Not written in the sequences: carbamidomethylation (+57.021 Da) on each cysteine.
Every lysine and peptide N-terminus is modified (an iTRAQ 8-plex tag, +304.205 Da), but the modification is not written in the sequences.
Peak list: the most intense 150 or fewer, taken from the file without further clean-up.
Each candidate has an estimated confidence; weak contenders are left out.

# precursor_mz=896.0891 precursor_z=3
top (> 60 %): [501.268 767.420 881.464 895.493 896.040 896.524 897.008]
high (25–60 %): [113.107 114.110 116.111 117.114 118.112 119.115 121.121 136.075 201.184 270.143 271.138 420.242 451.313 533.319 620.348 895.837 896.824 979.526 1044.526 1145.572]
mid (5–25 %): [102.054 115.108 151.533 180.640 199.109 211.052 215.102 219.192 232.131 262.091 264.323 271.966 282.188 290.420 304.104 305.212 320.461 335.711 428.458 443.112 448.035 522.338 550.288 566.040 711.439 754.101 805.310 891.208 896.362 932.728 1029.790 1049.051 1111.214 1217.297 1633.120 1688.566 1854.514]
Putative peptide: DISFNYTSTDTSDFSVTPTANV
How sure: probable, 90%
Other possibilities: nothing close
Modified residues: only the fixed ones; Monoisotopic mass: 2685.2600 Da; Backbone bonds with an ion: 9 of 21; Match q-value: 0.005; Taxon: Phaeodactylum tricornutum; Observed mass: 2685.245 Da; Stretches of unproven order: S8-T17, P18-A20, N21-V22
Peak annotations: 232.131 y2, 501.268 y5, 420.242 b1, 533.319 b2, 620.348 b3, 767.420 b4, 881.464 b5, 1044.526 b6, 1145.572 b7, 215.102 y2-NH3, 270.143 internal PTA, 136.075 immonium Y, 305.212 tag ion, 113.107 tag reporter, 114.110 tag reporter, 115.108 tag reporter, 116.111 tag reporter, 117.114 tag reporter, 118.112 tag reporter, 119.115 tag reporter, 121.121 tag reporter

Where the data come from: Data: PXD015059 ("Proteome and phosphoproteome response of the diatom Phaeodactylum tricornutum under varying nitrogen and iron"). Species of origin: Phaeodactylum tricornutum. Trypsin digestion, iTRAQ 8-plex labelling, fractionation, IMAC phosphopeptide enrichment for phospho runs, LC-MS/MS on LTQ Orbitrap Velos or Velos Pro. Sample details: material: cells. Enzyme: trypsin. The mass spectrometer used for acquisition was LTQ Orbitrap Velos.